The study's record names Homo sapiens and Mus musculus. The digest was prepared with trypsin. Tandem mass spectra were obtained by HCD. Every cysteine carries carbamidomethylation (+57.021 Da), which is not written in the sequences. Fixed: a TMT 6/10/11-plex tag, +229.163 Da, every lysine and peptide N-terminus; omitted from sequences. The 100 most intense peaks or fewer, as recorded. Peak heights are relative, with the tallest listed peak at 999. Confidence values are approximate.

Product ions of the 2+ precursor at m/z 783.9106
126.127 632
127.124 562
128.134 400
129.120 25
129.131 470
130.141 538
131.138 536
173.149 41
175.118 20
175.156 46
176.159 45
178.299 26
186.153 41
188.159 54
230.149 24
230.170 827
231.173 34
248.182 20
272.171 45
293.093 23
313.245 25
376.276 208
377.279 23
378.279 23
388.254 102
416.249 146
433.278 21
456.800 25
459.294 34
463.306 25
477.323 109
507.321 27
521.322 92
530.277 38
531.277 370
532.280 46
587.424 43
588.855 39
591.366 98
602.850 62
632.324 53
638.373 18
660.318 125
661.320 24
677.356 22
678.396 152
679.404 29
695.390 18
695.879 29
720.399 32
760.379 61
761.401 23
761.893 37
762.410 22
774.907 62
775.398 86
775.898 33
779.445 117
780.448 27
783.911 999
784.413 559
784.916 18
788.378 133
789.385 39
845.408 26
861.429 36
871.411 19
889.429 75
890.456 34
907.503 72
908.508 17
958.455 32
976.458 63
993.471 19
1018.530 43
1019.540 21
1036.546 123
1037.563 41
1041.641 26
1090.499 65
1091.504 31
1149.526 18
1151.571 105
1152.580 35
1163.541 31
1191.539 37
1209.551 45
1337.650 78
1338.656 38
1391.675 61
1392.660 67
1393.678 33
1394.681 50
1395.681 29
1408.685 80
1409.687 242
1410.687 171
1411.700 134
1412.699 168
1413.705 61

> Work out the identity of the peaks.
ion	m/z
reporter ion	126.127
reporter ion	127.124
reporter ion	128.134
reporter ion	129.131
reporter ion	130.141
reporter ion	131.138
whole tag	230.170
whole tag 13C	231.173
y1	376.276
y1 13C	377.279
a1	388.254
b1	416.249
y2	477.323
b2	531.277
b2 13C	532.280
y3	591.366
a3	632.324
b3	660.318
b3 13C	661.320
y4	678.396
y4 13C	679.404
a4	760.379
p-H2O 2+	774.907
p-NH3 2+	775.398
p-NH3 2+ 13C	775.898
y5	779.445
y5 13C	780.448
p 2+	783.911
p 2+ 13C	784.413
p 2+ 13C2	784.916
b4	788.378
b4 13C	789.385
a5	861.429
b5-H2O	871.411
b5	889.429
y6	907.503
y6 13C	908.508
b6-H2O	958.455
b6	976.458
y7-H2O	1018.530
y7-H2O 13C	1019.540
y7	1036.546
b7	1090.499
b7 13C	1091.504
y8	1151.571
y8 13C	1152.580
b8	1191.539

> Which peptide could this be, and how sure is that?
WDEQTSNTK
Reliability: 0.99

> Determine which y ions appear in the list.
y1, y2, y3, y4, y5, y6, y7 and y8.

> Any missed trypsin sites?
None.

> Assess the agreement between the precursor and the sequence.
Using the theoretical m/z of 783.9118, one obtains an error of -1.6 ppm.